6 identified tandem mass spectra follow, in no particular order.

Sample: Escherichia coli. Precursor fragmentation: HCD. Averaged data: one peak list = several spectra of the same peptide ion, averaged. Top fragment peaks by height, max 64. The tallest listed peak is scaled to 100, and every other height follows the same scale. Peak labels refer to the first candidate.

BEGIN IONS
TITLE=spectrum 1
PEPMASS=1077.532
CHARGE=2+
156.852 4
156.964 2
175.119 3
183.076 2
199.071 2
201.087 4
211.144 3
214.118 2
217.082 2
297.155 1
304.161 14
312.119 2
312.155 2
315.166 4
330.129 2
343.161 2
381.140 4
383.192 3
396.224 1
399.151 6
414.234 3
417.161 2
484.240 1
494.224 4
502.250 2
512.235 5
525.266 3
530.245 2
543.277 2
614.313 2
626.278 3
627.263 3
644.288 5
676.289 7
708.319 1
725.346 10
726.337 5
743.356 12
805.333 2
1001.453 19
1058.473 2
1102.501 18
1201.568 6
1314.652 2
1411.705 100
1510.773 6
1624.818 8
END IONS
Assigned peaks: y1 (175.119), y2 (304.161), y6 (676.289), y7 (805.333), y9 (1001.453), y10 (1102.501), y11 (1201.568), y12 (1314.652), y13 (1411.705), y14 (1510.773), y15 (1624.818), b2 (201.087), b3 (330.129), b4 (417.161), b5 (530.245), b6 (644.288), b7 (743.356), b2-H2O (183.076), b3-H2O (312.119), b4-H2O (399.151), b5-H2O (512.235), b6-H2O (626.278), b6-NH3 (627.263), b7-H2O (725.346), a5 (502.250), ES-H2O internal (199.071), PL internal (211.144), NV internal (214.118), ES internal (217.082), SLN-H2O internal (297.155), SLN internal (315.166), PVEG internal (383.192), SLNV internal (414.234), b7-H2O M+1 (726.337)
Assignment: EAESLNVPLVTPVEGAEDER
ID confidence: 99%
Mods: none
Elemental formula: C91H148N24O36
Calculated mass: 2153.0488 Da
Share of listed intensity explained: 90%
Bonds covered: 14 of 19

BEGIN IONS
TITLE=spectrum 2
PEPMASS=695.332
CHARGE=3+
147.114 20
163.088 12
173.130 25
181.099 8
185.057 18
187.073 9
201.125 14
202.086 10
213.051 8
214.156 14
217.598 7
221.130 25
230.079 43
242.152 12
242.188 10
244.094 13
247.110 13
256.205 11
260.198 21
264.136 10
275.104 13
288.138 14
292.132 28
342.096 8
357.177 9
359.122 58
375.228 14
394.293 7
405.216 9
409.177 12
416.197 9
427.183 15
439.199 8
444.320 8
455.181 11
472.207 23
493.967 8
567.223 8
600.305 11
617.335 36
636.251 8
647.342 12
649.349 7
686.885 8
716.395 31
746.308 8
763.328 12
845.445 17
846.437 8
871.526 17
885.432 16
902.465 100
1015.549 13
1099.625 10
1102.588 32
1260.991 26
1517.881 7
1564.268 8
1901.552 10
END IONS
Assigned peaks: y1 (147.114), y2 (260.198), y3 (375.228), y5 (617.335), y6 (716.395), y7 (845.445), y8 (902.465), y9 (1015.549), y10 (1102.588), b2 (230.079), b3 (359.122), b4 (472.207), y2-H2O (242.188), y5-NH3 (600.305), y8-NH3 (885.432), b2-NH3 (213.051), b3-NH3 (342.096), b4-NH3 (455.181), b6-H2O (746.308), a2 (202.086), SI-CO internal (173.130), GE internal (187.073), SI internal (201.125), NE internal (244.094), NEI internal (357.177), y7 M+1 (846.437)
Assignment: DNEIYQ(deam)FASIGEVNQDLK
ID confidence: 90%
Not ruled out: DN(deam)EIYQFASIGEVNQDLK (5%)
The doubt is over which residue is modified.
Mods: deamidation on Q6
Elemental formula: C91H138N22O34
Calculated mass: 2082.9746 Da
Share of listed intensity explained: 59%
Bonds covered: 12 of 17
Protein match: Acyl-[acyl-carrier-protein]--UDP-N-acetylglucosamine O-acyltransferase (lpxA, P0A722)

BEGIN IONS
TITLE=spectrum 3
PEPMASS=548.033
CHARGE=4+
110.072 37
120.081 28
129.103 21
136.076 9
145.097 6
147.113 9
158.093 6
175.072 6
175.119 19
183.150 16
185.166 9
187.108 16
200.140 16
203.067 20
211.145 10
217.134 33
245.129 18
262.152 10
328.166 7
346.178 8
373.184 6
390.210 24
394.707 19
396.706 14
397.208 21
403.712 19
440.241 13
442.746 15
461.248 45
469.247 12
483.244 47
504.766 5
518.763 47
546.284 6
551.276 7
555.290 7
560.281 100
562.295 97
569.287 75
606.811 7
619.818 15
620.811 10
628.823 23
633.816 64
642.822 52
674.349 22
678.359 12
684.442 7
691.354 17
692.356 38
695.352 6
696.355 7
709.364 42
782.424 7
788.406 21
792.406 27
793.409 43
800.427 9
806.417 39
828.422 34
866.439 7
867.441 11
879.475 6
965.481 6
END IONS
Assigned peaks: y1 (175.119), y2 (262.152), y3 (390.210), y4 (461.248), y5 (562.295), y6 (709.364), y7 (806.417), y7^2 (403.712), b7 (828.422), b8 (965.481), b8^2 (483.244), b9^2 (518.763), b9^3 (346.178), b10^2 (569.287), b11^2 (642.822), b12^2 (692.356), y1-NH3 (158.093), y6-H2O (691.354), y7-H2O (788.406), y7-H2O^2 (394.707), b10-H2O^2 (560.281), b11-H2O^2 (633.816), a3 (373.184), a7 (800.427), PF-CO internal (217.134), PF internal (245.129), immonium H (110.072), immonium F (120.081)
Assignment: ERDVQSLHATFVPFTAQSR
ID confidence: 99%
Mods: none
Elemental formula: C96H149N29O30
Calculated mass: 2188.1025 Da
Share of listed intensity explained: 68%
Bonds covered: 12 of 18
Protein match: Potassium-transporting ATPase ATP-binding subunit (kdpB, P03960)

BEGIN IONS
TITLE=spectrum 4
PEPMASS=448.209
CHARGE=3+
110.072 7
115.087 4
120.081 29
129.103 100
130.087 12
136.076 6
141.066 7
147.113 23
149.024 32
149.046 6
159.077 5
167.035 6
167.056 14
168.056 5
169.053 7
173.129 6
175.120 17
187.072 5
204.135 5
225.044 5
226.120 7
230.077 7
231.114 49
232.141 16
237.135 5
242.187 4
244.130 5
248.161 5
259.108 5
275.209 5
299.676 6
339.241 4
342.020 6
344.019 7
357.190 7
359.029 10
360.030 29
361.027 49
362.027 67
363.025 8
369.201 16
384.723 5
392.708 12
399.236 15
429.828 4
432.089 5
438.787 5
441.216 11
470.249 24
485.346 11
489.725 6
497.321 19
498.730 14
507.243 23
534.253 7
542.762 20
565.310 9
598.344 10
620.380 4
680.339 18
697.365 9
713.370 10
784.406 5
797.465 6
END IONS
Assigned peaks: y1 (175.120), y2 (232.141), y3 (369.201), y4 (470.249), y5 (598.344), y5^2 (299.676), y6 (713.370), y6^2 (357.190), y7 (784.406), y7^2 (392.708), y9^2 (507.243), y10^2 (542.762), b2 (259.108), y8-NH3^2 (441.216), y9-NH3^2 (498.730), y10-NH3^2 (534.253), a2 (231.114), immonium H (110.072), immonium F (120.081)
Assignment: E(pyro)FADNADKTHGR
ID confidence: 99%
Mods: cyclisation to pyroglutamate on E1
Elemental formula: C56H83N19O20
Calculated mass: 1341.6062 Da
Share of listed intensity explained: 33%
Bonds covered: 9 of 11
Protein match: Respiratory nitrate reductase 1 alpha chain (narG, P09152)

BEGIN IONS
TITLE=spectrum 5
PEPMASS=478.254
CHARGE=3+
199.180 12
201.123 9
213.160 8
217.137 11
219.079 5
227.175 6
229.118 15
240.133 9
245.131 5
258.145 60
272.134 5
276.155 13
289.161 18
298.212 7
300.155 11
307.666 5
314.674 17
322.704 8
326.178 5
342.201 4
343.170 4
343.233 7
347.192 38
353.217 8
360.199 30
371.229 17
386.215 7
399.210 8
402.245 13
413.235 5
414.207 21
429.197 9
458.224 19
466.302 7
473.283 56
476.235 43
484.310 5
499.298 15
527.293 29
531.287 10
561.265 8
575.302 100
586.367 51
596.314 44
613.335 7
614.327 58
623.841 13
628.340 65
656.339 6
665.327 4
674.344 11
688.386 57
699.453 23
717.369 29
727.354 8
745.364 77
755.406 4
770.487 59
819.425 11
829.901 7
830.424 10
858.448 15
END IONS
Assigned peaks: y2 (276.155), y3 (347.192), y4 (476.235), y5 (575.302), y6 (688.386), y7 (819.425), b2 (272.134), b3 (343.170), b4 (414.207), b5 (527.293), b6 (614.327), b6^2 (307.666), b7 (745.364), b8 (858.448), y2-H2O (258.145), y4-H2O (458.224), b6-H2O (596.314), b7-H2O (727.354), a4 (386.215), a5 (499.298), a7 (717.369), LS internal (201.123), IV internal (213.160), MI-CO internal (217.137), SM internal (219.079), VE internal (229.118), MI internal (245.131), VEA internal (300.155), IVE internal (342.201), IVEA internal (413.235), VEAE internal (429.197)
Assignment: DRAALSMIVEAEK
ID confidence: 99%
Mods: none
Elemental formula: C60H105N17O21S
Calculated mass: 1431.7392 Da
Share of listed intensity explained: 59%
Bonds covered: 10 of 12
Protein match: Cysteine synthase B (cysM, P16703)

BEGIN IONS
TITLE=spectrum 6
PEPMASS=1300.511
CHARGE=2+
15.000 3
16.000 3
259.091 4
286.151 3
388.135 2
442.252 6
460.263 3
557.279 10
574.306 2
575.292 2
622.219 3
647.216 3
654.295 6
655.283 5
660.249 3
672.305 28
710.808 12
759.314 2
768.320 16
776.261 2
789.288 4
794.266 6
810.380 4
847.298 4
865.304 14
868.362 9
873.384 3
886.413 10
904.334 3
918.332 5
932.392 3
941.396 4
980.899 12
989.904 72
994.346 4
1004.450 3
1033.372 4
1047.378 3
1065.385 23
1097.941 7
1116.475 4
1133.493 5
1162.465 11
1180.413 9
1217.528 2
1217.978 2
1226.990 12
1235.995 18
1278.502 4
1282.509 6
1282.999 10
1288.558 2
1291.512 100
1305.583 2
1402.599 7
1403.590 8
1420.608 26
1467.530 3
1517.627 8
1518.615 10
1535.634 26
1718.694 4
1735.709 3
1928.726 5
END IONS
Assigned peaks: y5 (622.219), y7 (794.266), y8 (865.304), y9 (994.346), y10 (1065.385), y11 (1180.413), y14 (1467.530), y18 (1928.726), y22^2 (1235.995), b2 (286.151), b3 (442.252), b4 (557.279), b5 (672.305), b8 (1004.450), b9 (1133.493), b11 (1305.583), b12 (1420.608), b12^2 (710.808), b13 (1535.634), b13^2 (768.320), b15 (1735.709), b15^2 (868.362), b17^2 (932.392), b18^2 (989.904), b20^2 (1097.941), b21^2 (1162.465), b22^2 (1226.990), y2-H2O (259.091), y3-H2O (388.135), y7-H2O (776.261), y8-H2O (847.298), y10-H2O (1047.378), b5-H2O (654.295), b5-NH3 (655.283), b7-NH3 (873.384), b9-NH3 (1116.475), b10-NH3 (1217.528), b11-NH3 (1288.558), b12-H2O (1402.599), b12-NH3 (1403.590), b13-H2O (1517.627), b13-NH3 (1518.615), b13-H2O^2 (759.314), b15-NH3 (1718.694), b18-H2O^2 (980.899), b22-H2O^2 (1217.978), p-H2O^2 (1291.512)
Assignment: ERRDDFANETADDAEAGDSEEEE
ID confidence: 99%
Mods: none
Elemental formula: C101H150N30O51
Calculated mass: 2599.0066 Da
Share of listed intensity explained: 88%
Bonds covered: 18 of 22
Protein match: Small ribosomal subunit protein bS6 (rpsF, P02358)